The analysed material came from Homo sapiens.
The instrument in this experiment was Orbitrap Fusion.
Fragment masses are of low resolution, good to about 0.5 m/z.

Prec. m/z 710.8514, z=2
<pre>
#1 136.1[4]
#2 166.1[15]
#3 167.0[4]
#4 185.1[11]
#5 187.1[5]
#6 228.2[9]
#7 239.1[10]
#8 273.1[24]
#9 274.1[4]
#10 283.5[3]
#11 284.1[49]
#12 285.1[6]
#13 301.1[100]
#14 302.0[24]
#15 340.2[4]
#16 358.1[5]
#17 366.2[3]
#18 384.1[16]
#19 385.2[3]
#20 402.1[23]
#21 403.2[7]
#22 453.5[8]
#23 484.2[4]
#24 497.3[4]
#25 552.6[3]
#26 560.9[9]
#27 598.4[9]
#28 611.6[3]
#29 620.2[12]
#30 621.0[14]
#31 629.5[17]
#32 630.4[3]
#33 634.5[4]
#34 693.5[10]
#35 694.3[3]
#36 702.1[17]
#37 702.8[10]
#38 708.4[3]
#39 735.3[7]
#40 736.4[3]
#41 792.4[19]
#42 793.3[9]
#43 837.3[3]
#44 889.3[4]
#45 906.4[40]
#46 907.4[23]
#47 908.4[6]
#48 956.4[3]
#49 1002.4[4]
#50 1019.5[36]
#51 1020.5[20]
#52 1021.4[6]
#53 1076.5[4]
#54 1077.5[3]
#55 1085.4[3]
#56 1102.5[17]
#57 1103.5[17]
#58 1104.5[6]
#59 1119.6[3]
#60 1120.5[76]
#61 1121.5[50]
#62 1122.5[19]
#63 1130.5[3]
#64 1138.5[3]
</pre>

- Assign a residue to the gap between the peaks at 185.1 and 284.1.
  Gap of 99.0 observed, consistent with residue mass 99.1 for valine (V).

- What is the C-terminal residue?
  R, arginine.

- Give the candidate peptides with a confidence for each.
  #1 YHTINGHNAEVR[+10.0083] [very strong, 99%]

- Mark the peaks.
  185.1 [y1+], 273.1 [a2+], 284.1 [y2+], 301.1 [b2+], 384.1 [b3-H2O+], 385.2 [b3-H2O+ 13C], 402.1 [b3+], 403.2 [b3+ 13C], 484.2 [y4+], 497.3 [b4-H2O+], 560.9 [y10++], 598.4 [y5+], 629.5 [y11++], 702.1 [precursor-H2O++], 702.8 [precursor-NH3++], 735.3 [y6+], 736.4 [y6+ 13C], 792.4 [y7+], 793.3 [y7+ 13C], 889.3 [y8-NH3+], 906.4 [y8+], 907.4 [y8+ 13C], 1002.4 [y9-NH3+], 1019.5 [y9+], 1020.5 [y9+ 13C], 1102.5 [y10-H2O+], 1119.6 [b10-H2O+], 1120.5 [y10+], 1121.5 [y10+ 13C]

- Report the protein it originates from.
  Heterogeneous nuclear ribonucleoproteins A2/B1 (HNRNPA2B1, P22626), residues 174 to 185.

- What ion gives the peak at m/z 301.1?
  The ion b2+ accounts for m/z 301.1: the first 2 residues (YH), charge 1+.